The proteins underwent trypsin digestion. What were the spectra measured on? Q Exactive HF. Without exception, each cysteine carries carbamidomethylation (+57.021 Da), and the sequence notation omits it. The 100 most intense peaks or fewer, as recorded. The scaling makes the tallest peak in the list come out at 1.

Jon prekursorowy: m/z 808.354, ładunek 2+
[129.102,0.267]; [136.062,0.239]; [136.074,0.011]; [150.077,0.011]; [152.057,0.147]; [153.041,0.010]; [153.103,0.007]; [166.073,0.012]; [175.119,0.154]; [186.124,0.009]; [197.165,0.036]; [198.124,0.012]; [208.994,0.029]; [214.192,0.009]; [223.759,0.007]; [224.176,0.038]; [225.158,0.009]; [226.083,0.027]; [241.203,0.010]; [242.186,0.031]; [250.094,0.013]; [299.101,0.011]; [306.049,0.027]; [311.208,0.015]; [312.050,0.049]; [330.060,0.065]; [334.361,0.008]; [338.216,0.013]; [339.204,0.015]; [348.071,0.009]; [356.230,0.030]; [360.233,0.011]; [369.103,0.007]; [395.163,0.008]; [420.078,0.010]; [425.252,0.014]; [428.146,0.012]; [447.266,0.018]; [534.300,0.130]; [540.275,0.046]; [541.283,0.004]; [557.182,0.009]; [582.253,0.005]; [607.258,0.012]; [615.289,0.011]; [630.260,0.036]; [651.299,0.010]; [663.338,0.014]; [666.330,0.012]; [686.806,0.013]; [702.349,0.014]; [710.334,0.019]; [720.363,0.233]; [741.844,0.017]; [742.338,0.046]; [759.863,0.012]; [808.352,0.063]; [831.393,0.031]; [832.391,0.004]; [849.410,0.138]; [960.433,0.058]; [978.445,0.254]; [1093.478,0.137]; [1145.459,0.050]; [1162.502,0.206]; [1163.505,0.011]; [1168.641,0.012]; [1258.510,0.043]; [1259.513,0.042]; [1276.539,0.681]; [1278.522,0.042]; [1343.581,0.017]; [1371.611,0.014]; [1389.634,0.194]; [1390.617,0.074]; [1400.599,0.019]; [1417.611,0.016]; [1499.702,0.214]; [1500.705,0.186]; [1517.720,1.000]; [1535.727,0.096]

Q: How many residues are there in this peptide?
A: 14 amino acid residues.

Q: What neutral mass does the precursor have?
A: Subtract 1.00728 from the m/z and multiply the result by 2: 1614.693 Da.

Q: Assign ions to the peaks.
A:
y1	175.12
int. GK	186.12
a2	214.19
b2-H2O	224.18
b2-NH3	225.16
b2	242.19
b3-H2O	338.22
b3-NH3	339.20
b3	356.23
y3	360.23
b4-H3PO4	425.25
y4	447.27
y5	534.30
b5-H3PO4	540.28
b5-H3PO4 isotope	541.28
y6	663.34
y7-H2O	702.35
y7	720.36
prec++	808.35
y8-H2O	831.39
y8-H2O isotope	832.39
y8	849.41
y9-H2O	960.43
y9	978.45
y10	1093.48
y11-H3PO4	1162.50
y11-H3PO4 isotope	1163.51
y12-H3PO4	1276.54
y13-H3PO4	1389.63

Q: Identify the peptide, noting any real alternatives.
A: KLNS[+79.9663]DEEGESSGKR
P(correct): 99%
Other candidates: -

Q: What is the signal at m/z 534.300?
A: It is y5 at m/z 534.300: the last 5 residues (SSGKR), charge 1+.